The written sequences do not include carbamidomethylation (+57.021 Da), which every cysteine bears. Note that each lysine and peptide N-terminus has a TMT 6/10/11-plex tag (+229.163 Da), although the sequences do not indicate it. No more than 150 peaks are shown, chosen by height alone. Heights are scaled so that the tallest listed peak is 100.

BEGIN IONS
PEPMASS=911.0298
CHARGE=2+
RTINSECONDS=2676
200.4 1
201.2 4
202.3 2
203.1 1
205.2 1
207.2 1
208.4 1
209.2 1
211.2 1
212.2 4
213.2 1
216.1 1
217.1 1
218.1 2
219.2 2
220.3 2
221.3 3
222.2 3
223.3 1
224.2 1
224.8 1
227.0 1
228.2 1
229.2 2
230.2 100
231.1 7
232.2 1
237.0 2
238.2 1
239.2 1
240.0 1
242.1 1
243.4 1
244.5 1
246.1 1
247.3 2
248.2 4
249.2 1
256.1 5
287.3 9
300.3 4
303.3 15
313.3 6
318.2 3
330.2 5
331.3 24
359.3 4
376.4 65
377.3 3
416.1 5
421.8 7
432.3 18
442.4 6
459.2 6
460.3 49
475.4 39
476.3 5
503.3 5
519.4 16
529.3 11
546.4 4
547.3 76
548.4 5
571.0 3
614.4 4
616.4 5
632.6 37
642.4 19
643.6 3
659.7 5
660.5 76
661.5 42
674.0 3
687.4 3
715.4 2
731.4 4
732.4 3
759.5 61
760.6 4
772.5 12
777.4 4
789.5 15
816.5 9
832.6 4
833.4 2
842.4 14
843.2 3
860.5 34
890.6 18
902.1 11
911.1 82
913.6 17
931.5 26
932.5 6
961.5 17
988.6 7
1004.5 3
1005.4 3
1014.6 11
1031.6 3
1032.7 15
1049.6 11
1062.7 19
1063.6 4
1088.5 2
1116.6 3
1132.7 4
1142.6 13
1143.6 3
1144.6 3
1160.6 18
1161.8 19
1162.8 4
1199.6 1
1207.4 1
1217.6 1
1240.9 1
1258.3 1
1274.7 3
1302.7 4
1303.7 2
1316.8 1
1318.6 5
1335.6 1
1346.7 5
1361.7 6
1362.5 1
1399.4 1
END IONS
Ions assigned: 376.4 y1+ +K, 475.4 y2+ +V, 661.5 y3+ +W, 789.5 y4+ +Q, 890.6 y5+ +T, 961.5 y6+ +A, 1062.7 y7+ +T, 1161.8 y8+ +V, 1274.7 y9+ +I, 331.3 b1+ +T, 460.3 b2+ +E, 547.3 b3+ +S, 660.5 b4+ +I, 759.5 b5+ +V, 860.5 b6+ +T, 931.5 b7+ +A, 1032.7 b8+ +T, 1160.6 b9+ +Q, 1346.7 b10+ +W, 359.3 y1-NH3+, 772.5 y4-NH3+, 442.4 b2-H2O+, 529.3 b3-H2O+, 642.4 b4-H2O+, 913.6 b7-H2O+, 1014.6 b8-H2O+, 1142.6 b9-H2O+, 303.3 a1+, 432.3 a2+, 519.4 a3+, 731.4 a5+, 832.6 a6+, 1132.7 a9+, 902.1 p-H2O++, 377.3 y1+ 13C, 476.3 y2+ 13C, 548.4 b3+ 13C, 643.6 b4-H2O+ 13C, 760.6 b5+ 13C, 932.5 b7+ 13C, 1063.6 y7+ 13C, 1162.8 y8+ 13C
Peptide: TESIVTATQWVK
Estimated probability: 99%
PTMs: only the fixed ones
Calculated monoisotopic mass: 1820.0449 Da
Precursor error: +0.1 ppm
Explained intensity: 64%
Cleavages seen: 11 of 11
Neutral mass: 1820.045 Da

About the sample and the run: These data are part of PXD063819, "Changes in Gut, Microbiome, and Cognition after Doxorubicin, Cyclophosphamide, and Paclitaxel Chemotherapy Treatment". Sample from Mus musculus. The proteins underwent trypsin digestion. Acquired on Orbitrap Eclipse. Expect fragment mass errors of up to 0.5 m/z.